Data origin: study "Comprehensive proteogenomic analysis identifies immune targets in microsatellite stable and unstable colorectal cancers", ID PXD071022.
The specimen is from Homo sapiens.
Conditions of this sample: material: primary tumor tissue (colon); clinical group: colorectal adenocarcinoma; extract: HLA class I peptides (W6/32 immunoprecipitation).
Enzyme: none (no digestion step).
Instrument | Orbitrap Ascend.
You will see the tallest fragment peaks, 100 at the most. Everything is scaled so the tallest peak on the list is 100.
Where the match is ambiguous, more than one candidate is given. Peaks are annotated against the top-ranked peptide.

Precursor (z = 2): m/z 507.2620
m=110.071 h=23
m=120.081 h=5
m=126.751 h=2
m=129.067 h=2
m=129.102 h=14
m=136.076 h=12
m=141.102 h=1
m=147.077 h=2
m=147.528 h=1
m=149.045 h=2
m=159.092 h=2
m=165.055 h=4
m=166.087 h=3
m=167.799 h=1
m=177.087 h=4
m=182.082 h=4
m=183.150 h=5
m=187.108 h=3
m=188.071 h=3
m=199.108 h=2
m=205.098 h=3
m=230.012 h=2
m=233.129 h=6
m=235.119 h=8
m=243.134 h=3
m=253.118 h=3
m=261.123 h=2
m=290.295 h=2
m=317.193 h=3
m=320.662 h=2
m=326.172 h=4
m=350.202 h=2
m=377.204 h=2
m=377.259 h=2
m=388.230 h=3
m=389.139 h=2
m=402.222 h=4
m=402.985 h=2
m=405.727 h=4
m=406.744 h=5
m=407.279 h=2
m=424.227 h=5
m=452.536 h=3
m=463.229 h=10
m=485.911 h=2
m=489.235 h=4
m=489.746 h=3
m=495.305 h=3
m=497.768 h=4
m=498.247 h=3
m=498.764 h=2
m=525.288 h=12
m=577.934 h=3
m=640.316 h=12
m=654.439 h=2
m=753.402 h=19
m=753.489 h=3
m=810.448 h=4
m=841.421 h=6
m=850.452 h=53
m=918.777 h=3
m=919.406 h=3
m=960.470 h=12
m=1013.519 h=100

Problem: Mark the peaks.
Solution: 110.07 = imm. H, 136.08 = imm. Y, 233.13 = a_2, 261.12 = b_2, 317.19 = y_3, 320.66 = y_6++, 326.17 = internal PLD, 377.20 = y_7++, 388.23 = y_4, 463.23 = internal PLDH, 489.24 = b_4, 525.29 = y_5, 640.32 = y_6, 753.40 = y_7, 850.45 = y_8, 1013.52 = parent

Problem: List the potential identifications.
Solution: YPLDHARAA, probability 0.99

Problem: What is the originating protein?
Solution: Ribosome quality control complex subunit NEMF (NEMF, O60524), residues 153 to 161.

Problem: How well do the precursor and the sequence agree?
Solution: The calculated value is m/z 507.2618, and the resulting error is +0.4 ppm.